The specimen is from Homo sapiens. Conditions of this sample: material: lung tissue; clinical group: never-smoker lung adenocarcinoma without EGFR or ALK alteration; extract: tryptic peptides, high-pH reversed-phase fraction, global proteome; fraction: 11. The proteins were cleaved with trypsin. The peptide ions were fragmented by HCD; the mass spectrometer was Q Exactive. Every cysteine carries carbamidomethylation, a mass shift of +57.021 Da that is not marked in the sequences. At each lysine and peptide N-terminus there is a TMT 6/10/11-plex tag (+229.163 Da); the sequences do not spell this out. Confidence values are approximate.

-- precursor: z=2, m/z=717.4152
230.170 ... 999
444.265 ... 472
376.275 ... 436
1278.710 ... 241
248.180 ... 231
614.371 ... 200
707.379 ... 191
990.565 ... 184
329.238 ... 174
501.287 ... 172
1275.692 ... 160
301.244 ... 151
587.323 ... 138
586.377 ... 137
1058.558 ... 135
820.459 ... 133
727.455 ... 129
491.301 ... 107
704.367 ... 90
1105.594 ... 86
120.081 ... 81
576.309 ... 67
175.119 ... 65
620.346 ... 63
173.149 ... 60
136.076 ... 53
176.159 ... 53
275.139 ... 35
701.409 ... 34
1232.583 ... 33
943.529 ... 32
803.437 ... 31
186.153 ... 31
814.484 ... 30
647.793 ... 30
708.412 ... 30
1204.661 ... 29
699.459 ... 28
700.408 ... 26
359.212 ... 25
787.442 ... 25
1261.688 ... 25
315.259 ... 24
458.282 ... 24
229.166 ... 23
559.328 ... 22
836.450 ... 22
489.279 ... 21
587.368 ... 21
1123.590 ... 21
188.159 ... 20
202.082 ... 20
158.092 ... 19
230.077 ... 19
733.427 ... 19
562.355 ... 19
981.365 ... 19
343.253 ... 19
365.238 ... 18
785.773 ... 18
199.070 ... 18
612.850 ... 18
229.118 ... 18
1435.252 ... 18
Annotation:
  376.28 y1
  491.30 y2
  620.35 y3
  707.38 y4
  820.46 y5
  990.57 y7
  1105.59 y8
  329.24 b1
  444.27 b2
  501.29 b3
  614.37 b4
  727.46 b5
  814.48 b6
  943.53 b7
  1058.56 b8
  803.44 y5-NH3
  301.24 a1
  586.38 a4
  699.46 a5
  708.41 precursor-H2O^2
  230.17 intact tag
Candidates, best first: {"VDGILSEDK": "very high, 99%"}
Calculated monoisotopic mass: 1432.8179 Da
Intensity explained: 67%
Backbone bonds with an ion: 8 of 8
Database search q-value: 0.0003
Source protein: Napsin-A (NAPSA, O96009)
Residues: 146-154
Observed mass: 1432.816 Da
Stretches of unproven order: none